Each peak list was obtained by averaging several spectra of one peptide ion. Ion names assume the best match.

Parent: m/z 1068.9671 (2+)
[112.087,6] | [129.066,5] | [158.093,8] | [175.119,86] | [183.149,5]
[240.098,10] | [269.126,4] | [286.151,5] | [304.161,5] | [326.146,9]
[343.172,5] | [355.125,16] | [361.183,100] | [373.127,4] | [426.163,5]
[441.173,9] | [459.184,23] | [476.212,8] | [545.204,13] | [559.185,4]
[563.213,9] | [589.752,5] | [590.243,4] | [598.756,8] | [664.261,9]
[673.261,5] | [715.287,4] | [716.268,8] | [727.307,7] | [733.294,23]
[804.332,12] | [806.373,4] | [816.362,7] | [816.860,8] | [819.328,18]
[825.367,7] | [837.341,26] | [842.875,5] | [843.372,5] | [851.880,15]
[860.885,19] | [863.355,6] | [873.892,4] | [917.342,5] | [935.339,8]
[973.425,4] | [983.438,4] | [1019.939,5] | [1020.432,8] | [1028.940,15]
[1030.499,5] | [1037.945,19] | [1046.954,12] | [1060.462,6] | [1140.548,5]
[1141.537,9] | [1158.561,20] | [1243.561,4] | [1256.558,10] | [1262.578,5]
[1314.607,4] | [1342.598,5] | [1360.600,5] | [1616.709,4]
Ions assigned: imm. R-NH3 at 112.09 | y1-NH3 at 158.09 | y1 at 175.12 | b2-H2O at 240.10 | y2-H2O at 286.15 | y2 at 304.16 | y3-H2O at 343.17 | y3 at 361.18 | y4-NH3 at 459.18 | y4 at 476.21 | internal-PC(cam)DGE at 559.19 | y6-H2O at 715.29 | y6-NH3 at 716.27 | y6 at 733.29 | y7 at 804.33 | y9 at 1030.50 | parent-NH3²⁺ at 1060.46 | y10-H2O at 1140.55 | y10-NH3 at 1141.54 | y10 at 1158.56 | y11-NH3 at 1256.56
Putative peptide: EQDAPITADQLLAPC(cam)DGER with a potassium ion in place of a proton (+37.956 Da) (unlocalised) (90%)
Organism: Escherichia coli

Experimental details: Species sampled: Escherichia coli. Fragmentation: HCD.